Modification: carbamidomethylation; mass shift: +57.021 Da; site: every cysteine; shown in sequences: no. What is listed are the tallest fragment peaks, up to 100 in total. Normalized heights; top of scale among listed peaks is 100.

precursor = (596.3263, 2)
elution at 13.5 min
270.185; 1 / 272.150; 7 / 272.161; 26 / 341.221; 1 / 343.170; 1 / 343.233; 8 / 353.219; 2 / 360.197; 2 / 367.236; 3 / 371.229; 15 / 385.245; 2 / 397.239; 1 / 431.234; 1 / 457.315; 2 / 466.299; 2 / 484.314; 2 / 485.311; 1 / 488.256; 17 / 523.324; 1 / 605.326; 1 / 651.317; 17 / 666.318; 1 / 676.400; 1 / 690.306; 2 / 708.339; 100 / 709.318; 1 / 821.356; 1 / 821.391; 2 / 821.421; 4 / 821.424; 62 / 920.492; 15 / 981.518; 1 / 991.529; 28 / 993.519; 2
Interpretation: TVAVIGYGAQGR (confident)
Mods: none
Error: -2.3 ppm
Explained intensity: 89%
Cleavages seen: 8 of 11
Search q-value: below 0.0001
Protein: Ketol-acid reductoisomerase (NADP(+)) (ilvC, B2URB8)
Taxon: Akkermansia muciniphila
Residues the ladder does not order: T1-V2, Q10-R12
Peak annotations:
y3+ 360.197
y4+ 431.234
y5+ 488.256
y6+ 651.317
y7+ 708.339
y8+ 821.424
y9+ 920.492
y10+ 991.529
b3+ 272.161
b4+ 371.229
b5+ 484.314
y3-NH3+ 343.170
b4-H2O+ 353.219
b5-H2O+ 466.299
b6-H2O+ 523.324
a4+ 343.233

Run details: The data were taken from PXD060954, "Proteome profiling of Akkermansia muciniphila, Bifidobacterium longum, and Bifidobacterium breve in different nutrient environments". The material is from Akkermansia muciniphila ATCC BAA-835. Experimental condition: strain: ATCC BAA-835; treatment: monoculture; medium: BHI base medium; material: cell pellet; time: 24 h. The digestion used trypsin. Acquisition instrument: timsTOF Pro.